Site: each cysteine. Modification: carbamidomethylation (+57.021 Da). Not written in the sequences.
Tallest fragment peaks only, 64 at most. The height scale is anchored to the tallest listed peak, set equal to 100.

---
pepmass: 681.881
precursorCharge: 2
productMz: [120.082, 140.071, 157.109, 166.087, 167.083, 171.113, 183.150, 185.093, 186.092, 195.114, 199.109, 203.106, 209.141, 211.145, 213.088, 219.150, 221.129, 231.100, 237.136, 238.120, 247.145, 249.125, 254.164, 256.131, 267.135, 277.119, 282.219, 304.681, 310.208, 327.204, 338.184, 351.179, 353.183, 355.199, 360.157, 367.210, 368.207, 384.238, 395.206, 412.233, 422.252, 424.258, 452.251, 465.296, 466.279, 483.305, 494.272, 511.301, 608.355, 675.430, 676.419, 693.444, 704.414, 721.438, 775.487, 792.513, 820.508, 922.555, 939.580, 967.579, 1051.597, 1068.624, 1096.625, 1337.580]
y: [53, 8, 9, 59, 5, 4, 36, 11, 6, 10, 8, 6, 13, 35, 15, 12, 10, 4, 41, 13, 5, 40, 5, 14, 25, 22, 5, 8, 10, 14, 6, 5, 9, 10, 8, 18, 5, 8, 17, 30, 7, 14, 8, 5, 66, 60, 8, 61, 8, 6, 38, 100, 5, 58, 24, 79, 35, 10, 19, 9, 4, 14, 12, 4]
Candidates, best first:
- RPTGVPLVFETF (prob. 99%)
Modified residues: none | Calculated mass: 1361.7343 Da | Share of listed intensity explained: 63% | Bond coverage: 9 of 11 | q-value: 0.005 | From protein: phosphoenolpyruvate carboxykinase (GTP) (MGAL_10B018446, A0A8B6CG53) | Protein positions: 460-471 | Peptide ends: one end was not made by the enzyme
Fragment annotation:
- 120.082: imm F
- 166.087: y1+
- 237.136: b2-NH3+
- 238.120: int PTG-H2O
- 249.125: y2-H2O+
- 254.164: b2+
- 256.131: int PTG
- 267.135: y2+
- 304.681: b6++
- 338.184: b3-NH3+
- 355.199: int PTGV
- 384.238: a4+
- 395.206: b4-NH3+
- 412.233: b4+
- 452.251: int PTGVP
- 483.305: a5+
- 494.272: b5-NH3+
- 511.301: b5+
- 608.355: b6+
- 693.444: a7+
- 704.414: b7-NH3+
- 721.438: b7+
- 792.513: a8+
- 820.508: b8+
- 939.580: a9+
- 967.579: b9+
- 1068.624: a10+
- 1096.625: b10+

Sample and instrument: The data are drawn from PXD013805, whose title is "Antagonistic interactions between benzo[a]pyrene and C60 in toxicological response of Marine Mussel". Derived from Mytilus galloprovincialis. Sample conditions: material: digestive gland. Digestion of the proteins employed trypsin. Acquisition was done on LTQ Orbitrap Velos.